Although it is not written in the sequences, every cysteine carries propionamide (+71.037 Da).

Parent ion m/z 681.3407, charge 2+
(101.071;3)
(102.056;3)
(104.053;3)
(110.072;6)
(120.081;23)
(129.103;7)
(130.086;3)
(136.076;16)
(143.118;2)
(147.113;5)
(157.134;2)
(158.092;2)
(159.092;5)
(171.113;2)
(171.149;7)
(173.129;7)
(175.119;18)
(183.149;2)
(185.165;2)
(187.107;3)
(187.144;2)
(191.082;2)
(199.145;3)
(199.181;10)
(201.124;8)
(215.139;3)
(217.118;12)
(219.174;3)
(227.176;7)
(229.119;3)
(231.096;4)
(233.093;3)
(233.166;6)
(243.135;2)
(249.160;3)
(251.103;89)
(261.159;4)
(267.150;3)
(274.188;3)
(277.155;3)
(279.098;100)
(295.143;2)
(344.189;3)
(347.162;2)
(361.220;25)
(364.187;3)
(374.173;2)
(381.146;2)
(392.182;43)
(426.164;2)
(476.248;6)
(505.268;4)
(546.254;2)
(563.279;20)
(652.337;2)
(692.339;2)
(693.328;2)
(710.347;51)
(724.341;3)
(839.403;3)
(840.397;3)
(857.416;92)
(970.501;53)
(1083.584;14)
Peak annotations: {"y1 +R": 175.119, "y2 +V": 274.188, "y3 +S": 361.220, "y4 +D": 476.248, "y5 +S": 563.279, "y6 +F": 710.347, "y7 +F": 857.416, "y8 +L": 970.501, "y9 +L": 1083.584, "b2 +DY": 279.098, "b3 +L": 392.182, "b4 +L": 505.268, "b5 +F": 652.337, "y1-NH3": 158.092, "y3-NH3": 344.189, "y5-NH3": 546.254, "y6-H2O": 692.339, "y6-NH3": 693.328, "y6-NH3++": 347.162, "y7-H2O": 839.403, "y7-NH3": 840.397, "b3-H2O": 374.173, "a2": 251.103, "a3": 364.187, "int(SV)": 187.107, "int(LL-CO)": 199.181, "int(LL)": 227.176, "int(LF-CO)": 233.166, "int(YL-CO)": 249.160, "int(LF)": 261.159, "int(FF-CO)": 267.150, "int(YL)": 277.155, "int(FF)": 295.143, "F immonium": 120.081, "Y immonium": 136.076}
Best match: DYLLFFSDSVR
Match confidence: 99%
Modifications: none | Matched intensity: 85% | Neutral mass: 1360.667 Da | Stretches of unproven order: D1-Y2

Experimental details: The protease used was trypsin. Run on Q Exactive.